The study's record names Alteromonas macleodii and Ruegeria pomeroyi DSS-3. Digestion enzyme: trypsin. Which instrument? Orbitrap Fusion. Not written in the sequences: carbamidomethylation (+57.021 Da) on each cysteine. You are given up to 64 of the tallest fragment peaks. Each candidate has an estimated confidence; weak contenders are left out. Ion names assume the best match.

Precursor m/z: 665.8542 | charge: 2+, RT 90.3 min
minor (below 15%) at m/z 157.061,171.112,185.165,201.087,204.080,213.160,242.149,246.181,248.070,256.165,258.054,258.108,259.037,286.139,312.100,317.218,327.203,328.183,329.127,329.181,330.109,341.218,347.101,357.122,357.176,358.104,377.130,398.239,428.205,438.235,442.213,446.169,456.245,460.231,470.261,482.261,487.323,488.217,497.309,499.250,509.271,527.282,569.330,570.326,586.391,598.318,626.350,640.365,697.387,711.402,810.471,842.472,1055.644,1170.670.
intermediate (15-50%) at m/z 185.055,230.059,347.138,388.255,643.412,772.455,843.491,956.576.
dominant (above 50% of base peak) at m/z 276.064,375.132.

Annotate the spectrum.
y2 +VK 246.181; y3 +A 317.218; y4 +A 388.255; y5 +V 487.323; y6 +V 586.391; y7 +G 643.412; y8 +E 772.455; y9 +A 843.491; y10 +I 956.576; y11 +V 1055.644; y12 +D 1170.670; b2 +CD 276.064; b3 +V 375.132; b4 +I 488.217; b2-H2O 258.054; b3-H2O 357.122; a2 248.070; a3 347.138; VA internal 171.112; VI-CO internal 185.165; AE internal 201.087; VI internal 213.160; VAA internal 242.149; GVV internal 256.165; AEG internal 258.108; EGV internal 286.139; GVVA internal 327.203; VVAA internal 341.218; AEGV internal 357.176

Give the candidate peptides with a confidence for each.
CDVIAEGVVAAVK
Conf.: almost certain, 99%
Lower-ranked matches: none

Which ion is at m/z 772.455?
You are looking at y8 at m/z 772.455, which corresponds to the last 8 residues (EGVVAAVK), charge 1+.

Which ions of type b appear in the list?
b2, b3 and b4.

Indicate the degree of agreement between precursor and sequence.
From the calculated m/z, 665.8554, an error of -1.8 ppm follows.